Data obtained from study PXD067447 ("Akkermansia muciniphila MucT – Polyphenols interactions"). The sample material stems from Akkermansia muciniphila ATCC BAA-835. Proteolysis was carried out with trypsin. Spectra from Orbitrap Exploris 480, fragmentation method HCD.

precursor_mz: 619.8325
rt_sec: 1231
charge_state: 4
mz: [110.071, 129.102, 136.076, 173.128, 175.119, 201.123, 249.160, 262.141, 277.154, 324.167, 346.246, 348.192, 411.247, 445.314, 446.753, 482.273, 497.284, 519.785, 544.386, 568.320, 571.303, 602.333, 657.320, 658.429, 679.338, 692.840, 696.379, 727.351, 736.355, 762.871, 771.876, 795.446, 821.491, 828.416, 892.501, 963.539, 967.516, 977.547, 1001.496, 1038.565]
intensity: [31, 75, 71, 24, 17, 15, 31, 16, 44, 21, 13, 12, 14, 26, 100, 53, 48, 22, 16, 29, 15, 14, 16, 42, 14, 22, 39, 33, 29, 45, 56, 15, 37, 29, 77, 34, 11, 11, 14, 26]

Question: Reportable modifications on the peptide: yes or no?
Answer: None to report.

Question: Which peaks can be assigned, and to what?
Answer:
y1-H2O: 129.102
Imm-Y: 136.076
b15^2+: 771.876
b15-H2O^2+: 762.871
internal LY: 277.154
y6: 658.429
y7: 821.491
b14-H2O^2+: 727.351
Imm-H: 110.071
internal LY-CO: 249.160
b16^2+: 828.416
b14^2+: 736.355
y4: 445.314
b13^2+: 692.840
b3: 324.167
b12^2+: 657.320
y5: 544.386
y2-NH3: 201.123
y7^2+: 411.247
b9: 1001.496
y3: 346.246
internal ALY: 348.192

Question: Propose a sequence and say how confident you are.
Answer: SVHINQQGHPSQASALYNVVKAK [99%]

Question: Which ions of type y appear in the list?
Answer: y3, y4, y5, y6 and y7.